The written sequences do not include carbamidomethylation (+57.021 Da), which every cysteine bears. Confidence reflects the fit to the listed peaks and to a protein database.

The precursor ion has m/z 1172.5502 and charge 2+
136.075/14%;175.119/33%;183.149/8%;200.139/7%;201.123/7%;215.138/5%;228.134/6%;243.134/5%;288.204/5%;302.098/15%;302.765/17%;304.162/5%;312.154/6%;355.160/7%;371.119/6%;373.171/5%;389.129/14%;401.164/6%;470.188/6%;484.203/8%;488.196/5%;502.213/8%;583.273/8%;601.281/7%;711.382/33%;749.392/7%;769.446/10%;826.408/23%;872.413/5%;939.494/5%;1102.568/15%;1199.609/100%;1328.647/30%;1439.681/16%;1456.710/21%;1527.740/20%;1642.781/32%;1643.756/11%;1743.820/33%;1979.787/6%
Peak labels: 1199.609: y9; 711.382: y5; 175.119: y1; 1743.820: y14; 1642.781: y13; 1328.647: y10; 826.408: y6; 1456.710: y11; 1527.740: y12; 1439.681: y11-NH3; 302.098: int. N[Deamidated]GE; 389.129: int. SN[Deamidated]GE; 136.075: immonium Y; 502.213: b5; 484.203: b5-H2O; 583.273: b6-H2O; 601.281: b6; 201.123: b2; 355.160: b4-H2O; 401.164: int. N[Deamidated]GEV; 939.494: y7; 373.171: b4; 243.134: int. LE; 872.413: y14++; 215.138: int. LE-CO; 304.162: y2
Leading candidate: LSN[Deamidated]GEVTDAQEPYLDFFLER, 0.95
Modified residues: deamidation on N3 | Molecular formula: C105H154N24O37 | Intensity explained: 80% | Backbone bonds with an ion: 14 of 19 | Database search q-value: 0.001

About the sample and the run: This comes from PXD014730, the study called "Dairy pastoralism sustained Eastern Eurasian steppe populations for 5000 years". Sample details: organism: Homo sapiens (ancient); material: dental calculus; extract: demineralized, SP3 protein extraction. Enzymatic digestion was performed using trypsin. Which instrument? Q Exactive.